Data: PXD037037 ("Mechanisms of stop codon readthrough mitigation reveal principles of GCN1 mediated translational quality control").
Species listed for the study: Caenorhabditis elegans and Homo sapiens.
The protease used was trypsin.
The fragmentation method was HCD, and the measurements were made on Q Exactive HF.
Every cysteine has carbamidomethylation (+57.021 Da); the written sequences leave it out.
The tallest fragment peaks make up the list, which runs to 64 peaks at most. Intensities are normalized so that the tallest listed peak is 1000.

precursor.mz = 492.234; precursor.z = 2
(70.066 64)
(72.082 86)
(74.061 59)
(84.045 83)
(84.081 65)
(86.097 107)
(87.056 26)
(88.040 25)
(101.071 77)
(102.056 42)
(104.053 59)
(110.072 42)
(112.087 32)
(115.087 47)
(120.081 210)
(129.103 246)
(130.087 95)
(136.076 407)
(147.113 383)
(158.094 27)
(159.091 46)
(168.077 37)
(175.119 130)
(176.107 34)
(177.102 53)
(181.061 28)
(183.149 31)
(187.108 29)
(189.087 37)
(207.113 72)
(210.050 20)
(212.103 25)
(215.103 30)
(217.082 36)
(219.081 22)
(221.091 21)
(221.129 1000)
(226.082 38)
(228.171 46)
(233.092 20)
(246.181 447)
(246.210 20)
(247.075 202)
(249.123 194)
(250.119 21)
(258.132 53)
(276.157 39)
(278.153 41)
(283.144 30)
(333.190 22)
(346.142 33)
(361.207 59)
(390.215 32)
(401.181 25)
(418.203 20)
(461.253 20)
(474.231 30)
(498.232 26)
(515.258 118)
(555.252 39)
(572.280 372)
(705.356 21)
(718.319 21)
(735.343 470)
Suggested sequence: TFYGPNER (99%)
Modifications: none
Matched intensity: 55%
Cleavages seen: 5 of 7
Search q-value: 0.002
From protein: Peroxiredoxin-like 2A (CELE_R53.5, Q22020)
Position in protein: 135-142
Neutral mass: 982.453 Da
Explained peaks:
| m/z | ion |
|---|---|
| 70.066 | immonium P |
| 74.061 | a1+ |
| 84.045 | immonium E-H2O |
| 87.056 | immonium N |
| 102.056 | immonium E |
| 112.087 | immonium R-NH3 |
| 120.081 | immonium F |
| 136.076 | immonium Y |
| 158.094 | y1-NH3+ |
| 175.119 | y1+ |
| 212.103 | PN internal |
| 221.091 | YG internal |
| 221.129 | a2+ |
| 249.123 | b2+ |
| 258.132 | y4++ |
| 401.181 | y3-NH3+ |
| 418.203 | y3+ |
| 498.232 | y4-NH3+ |
| 515.258 | y4+ |
| 555.252 | y5-NH3+ |
| 572.280 | y5+ |
| 718.319 | y6-NH3+ |
| 735.343 | y6+ |